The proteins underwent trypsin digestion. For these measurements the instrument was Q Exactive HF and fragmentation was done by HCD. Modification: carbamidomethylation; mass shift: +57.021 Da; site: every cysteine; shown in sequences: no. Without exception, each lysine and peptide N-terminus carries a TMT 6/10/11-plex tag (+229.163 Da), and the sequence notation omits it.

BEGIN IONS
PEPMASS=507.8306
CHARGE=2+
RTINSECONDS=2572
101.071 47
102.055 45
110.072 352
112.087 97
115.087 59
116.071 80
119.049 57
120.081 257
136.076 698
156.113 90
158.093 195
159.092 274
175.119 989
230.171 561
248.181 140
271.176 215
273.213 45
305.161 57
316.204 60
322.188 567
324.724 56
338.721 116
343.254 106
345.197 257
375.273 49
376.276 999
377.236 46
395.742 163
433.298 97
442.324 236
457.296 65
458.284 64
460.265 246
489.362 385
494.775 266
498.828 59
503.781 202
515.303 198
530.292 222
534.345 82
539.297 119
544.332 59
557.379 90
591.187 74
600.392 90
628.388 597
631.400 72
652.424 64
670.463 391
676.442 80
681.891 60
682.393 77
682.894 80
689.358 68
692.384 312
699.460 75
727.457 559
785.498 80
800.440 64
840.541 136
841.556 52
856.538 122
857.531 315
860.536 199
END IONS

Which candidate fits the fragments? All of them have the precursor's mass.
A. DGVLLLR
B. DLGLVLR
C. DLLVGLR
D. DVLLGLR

Pick B, DLGLVLR.

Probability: 0.99
Assigned peaks:
ion	m/z
y1	175.119
b4	628.388
whole tag	230.171
b5	727.457
y6	670.463
b1	345.197
y2-NH3	271.176
b3	515.303
y1-NH3	158.093
b6	840.541
R-NH3 immonium	112.087
y5	557.379
a4	600.392
a5	699.460
b2	458.284
prec-H2O++	498.828